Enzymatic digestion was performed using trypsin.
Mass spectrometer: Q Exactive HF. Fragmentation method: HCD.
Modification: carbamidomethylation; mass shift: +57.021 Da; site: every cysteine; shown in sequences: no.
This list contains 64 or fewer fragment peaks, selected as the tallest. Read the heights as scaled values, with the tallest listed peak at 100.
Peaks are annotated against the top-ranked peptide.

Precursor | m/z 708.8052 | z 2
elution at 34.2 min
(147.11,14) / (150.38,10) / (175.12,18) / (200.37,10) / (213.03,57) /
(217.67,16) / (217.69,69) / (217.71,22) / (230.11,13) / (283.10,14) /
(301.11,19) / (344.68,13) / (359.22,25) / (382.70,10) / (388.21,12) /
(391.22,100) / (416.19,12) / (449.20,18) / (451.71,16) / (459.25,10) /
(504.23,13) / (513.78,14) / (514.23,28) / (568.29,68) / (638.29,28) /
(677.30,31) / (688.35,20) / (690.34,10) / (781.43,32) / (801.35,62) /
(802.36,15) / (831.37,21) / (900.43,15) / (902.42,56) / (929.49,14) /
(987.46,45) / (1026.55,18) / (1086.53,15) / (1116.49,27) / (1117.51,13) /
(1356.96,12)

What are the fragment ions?
mz,ion
175.12,y1
283.10,b3-H2O
301.11,b3
638.29,y5
801.35,y6
900.43,y7
987.46,y8
1116.49,y9

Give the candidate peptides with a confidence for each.
DGQESVYANYDR (near certain, 99%)

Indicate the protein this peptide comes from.
Tenascin-R isoform X1 (tnr, A0AC58GI49), residues 1225 to 1236.

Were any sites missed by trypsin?
None were missed.

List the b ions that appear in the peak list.
b3.

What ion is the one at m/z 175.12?
Ion y1 is the peak at m/z 175.12: the last residue (R), charge 1+.